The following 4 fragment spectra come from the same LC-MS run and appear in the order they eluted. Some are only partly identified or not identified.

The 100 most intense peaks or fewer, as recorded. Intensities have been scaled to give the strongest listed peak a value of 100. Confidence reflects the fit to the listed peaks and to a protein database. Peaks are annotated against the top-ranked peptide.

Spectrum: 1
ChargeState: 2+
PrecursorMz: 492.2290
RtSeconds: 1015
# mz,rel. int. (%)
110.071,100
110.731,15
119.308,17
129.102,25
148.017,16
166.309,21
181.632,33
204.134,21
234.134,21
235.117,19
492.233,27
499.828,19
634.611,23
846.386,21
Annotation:
| m/z | ion |
|---|---|
| 204.134 | y2 +GK |
| 846.386 | y7 |
| 235.117 | b2 +HP |
| 129.102 | y1-18 |
| 492.233 | p(2+) |
| 110.071 | imm(H) |
Proposed peptide: HPNWNMGK
ID confidence: 75%
Not ruled out: none of these, 25%

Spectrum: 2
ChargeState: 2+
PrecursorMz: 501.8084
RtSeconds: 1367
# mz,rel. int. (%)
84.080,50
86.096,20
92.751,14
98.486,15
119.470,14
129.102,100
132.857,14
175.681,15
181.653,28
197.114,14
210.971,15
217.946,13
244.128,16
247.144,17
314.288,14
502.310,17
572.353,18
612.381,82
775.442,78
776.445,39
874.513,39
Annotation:
| m/z | ion |
|---|---|
| 612.381 | y5 |
| 775.442 | y6 +Y |
| 874.513 | y7 +V |
| 84.080 | imm(K-17) |
| 86.096 | imm(L/I) |
| 776.445 | y6 isotope |
Proposed peptide: KVYPVLQR
ID confidence: 90%
Molecular formula: C47H79N13O11
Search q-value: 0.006
Stretches of unproven order: P4-R8

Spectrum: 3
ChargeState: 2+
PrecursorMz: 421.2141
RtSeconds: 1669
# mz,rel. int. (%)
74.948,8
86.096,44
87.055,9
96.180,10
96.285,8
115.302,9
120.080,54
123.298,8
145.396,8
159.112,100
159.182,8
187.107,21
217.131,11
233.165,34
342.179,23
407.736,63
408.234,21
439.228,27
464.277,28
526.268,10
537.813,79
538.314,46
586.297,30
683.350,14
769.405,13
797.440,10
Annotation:
| m/z | ion |
|---|---|
| 439.228 | y3 +TYR |
| 586.297 | y4 +F |
| 683.350 | y5 +P |
| 342.179 | y5(2+) |
| 120.080 | imm(F) |
Proposed peptide: GTPFTYR
ID confidence: 75%
Not ruled out: none of these, 25%

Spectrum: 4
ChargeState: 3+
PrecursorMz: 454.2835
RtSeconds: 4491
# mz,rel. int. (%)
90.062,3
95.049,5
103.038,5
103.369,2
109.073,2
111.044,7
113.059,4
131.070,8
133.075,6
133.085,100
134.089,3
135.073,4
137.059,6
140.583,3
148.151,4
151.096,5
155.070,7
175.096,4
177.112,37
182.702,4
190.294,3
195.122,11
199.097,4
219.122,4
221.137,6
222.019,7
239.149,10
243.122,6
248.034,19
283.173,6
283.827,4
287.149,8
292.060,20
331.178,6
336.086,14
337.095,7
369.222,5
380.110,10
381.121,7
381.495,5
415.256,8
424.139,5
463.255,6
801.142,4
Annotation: none
Proposed peptide: unidentified

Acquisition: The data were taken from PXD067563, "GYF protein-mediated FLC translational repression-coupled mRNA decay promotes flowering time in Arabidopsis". The sample material stems from Arabidopsis thaliana. Sample details: material: seedlings; time: 1 week old; genotype: wild type; treatment: GFP-Trap pull-down; extract: GFP-Trap immunoprecipitate, on-bead digest. The protease used was trypsin. The fragmentation method was HCD, and the measurements were made on Orbitrap Eclipse.